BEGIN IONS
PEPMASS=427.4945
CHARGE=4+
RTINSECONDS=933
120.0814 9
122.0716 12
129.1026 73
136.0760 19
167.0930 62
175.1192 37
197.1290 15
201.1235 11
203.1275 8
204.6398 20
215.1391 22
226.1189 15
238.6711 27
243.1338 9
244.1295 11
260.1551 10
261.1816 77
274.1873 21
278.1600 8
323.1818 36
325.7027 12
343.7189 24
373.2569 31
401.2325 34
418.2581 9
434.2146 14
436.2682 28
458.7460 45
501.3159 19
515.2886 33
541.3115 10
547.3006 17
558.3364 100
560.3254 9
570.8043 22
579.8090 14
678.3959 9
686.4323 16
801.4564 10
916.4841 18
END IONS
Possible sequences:
1. HK(+57.02)IIELDDKGQVVR (30%)
2. (+57.02)-HKIIELDDKGQVVR (25%)
3. H(+57.02)KIIELDDKGQVVR (20%)
Precursor neutral mass: 1705.949 Da
Peak assignments (first sequence):
175.1192: y1
215.1391: int. IE-CO
243.1338: int. IE
244.1295: int. DK
274.1873: y2
323.1818: b2
343.7189: y6++
373.2569: y3
401.2325: y7++
418.2581: b3-H2O
436.2682: b3
458.7460: y8++
501.3159: y4
515.2886: y9++
541.3115: y5-NH3
558.3364: y5
570.8043: y10-H2O++
579.8090: y10++
678.3959: b5
686.4323: y6
801.4564: y7
916.4841: y8

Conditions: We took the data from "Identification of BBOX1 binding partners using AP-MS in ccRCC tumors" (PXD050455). The biological material was derived from Homo sapiens. Recorded for this sample: material: cell-derived xenograft tumor; extract: HA-agarose immunoprecipitate, tryptic digest. The digest was prepared with trypsin. For these measurements the instrument was Q Exactive HF and fragmentation was done by HCD.